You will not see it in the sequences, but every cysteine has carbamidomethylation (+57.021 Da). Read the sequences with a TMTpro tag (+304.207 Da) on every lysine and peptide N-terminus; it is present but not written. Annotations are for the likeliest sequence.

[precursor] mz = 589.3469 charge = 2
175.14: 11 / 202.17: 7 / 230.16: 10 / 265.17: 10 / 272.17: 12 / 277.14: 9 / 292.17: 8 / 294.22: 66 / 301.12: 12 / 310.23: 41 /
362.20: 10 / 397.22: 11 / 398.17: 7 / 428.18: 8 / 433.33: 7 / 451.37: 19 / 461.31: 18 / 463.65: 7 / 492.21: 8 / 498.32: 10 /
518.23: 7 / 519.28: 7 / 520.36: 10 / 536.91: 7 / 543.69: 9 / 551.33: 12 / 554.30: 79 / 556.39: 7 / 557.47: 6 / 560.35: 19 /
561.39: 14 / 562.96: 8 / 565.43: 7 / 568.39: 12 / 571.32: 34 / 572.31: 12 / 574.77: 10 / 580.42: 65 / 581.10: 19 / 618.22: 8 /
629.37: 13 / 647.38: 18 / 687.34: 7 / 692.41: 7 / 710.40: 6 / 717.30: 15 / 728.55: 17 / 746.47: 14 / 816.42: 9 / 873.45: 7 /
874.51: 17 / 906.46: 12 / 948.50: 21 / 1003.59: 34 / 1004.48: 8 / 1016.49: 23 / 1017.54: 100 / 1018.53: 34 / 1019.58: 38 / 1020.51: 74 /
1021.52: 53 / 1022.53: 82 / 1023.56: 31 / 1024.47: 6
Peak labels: 175.14 y1+ | 618.22 y5+ | 717.30 y6+ | 816.42 y7+ | 362.20 b1+ | 461.31 b2+ | 560.35 b3+ | 647.38 b4+ | 746.47 b5+ | 874.51 b6+ | 1003.59 b7+ | 629.37 b4-H2O+ | 433.33 a2+ | 580.42 parent-H2O++ | 1004.48 b7+ iso1
Sequence: GVVSVQER [very high, 99%]
PTMs: only the fixed ones | Explained intensity: 21% | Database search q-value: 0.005 | Source protein: Uncharacterized protein KIAA1671 (KIAA1671, Q9BY89) | Location: 475-482 | Measured neutral mass: 1176.679 Da | Order not shown by the fragments: none

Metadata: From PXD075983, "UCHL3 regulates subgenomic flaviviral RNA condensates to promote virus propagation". The sample is from Homo sapiens. Sample details: strain: HEK293; material: streptavidin pulldown of cell lysate; extract: biotinylated proteins (BASU proximity labelling, streptavidin enrichment); mixed conditions: ZIKV sfRNA-BoxB or control RNA motif, Zika virus or mock infection. The digesting enzyme was trypsin. The measurements used Q Exactive HF as the mass spectrometer and CID for fragmentation. Fragment m/z values are accurate only to about 0.5.